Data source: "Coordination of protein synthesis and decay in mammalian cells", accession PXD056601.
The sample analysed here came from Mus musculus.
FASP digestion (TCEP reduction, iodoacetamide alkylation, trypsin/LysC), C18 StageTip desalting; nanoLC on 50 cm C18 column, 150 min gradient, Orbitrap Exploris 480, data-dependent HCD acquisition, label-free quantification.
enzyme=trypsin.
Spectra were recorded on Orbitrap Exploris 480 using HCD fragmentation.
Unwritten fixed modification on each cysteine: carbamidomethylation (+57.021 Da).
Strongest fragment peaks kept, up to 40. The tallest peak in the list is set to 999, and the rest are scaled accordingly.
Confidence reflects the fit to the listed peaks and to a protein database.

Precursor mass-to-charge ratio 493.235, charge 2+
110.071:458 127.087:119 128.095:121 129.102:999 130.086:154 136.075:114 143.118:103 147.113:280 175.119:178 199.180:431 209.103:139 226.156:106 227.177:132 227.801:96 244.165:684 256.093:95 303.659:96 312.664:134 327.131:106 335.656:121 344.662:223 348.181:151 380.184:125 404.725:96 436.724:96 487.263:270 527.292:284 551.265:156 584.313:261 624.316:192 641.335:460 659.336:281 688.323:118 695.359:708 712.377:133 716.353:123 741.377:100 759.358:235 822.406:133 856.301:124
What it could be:
- EGSAGGPGTPR (90%)
Modifications: none
Chemical formula: C39H64N14O16
Calculated mass: 984.4625 Da
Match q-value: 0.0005
Protein: Smoothelin (Smtn, Q921U8)
Location: 780-790
Neutral mass: 984.455 Da
Peak identities: y1 175.119, y5 527.292, y6 584.313, y7 641.335, y8 712.377, y7-NH3 624.316, b3-H2O 256.093, b4-H2O 327.131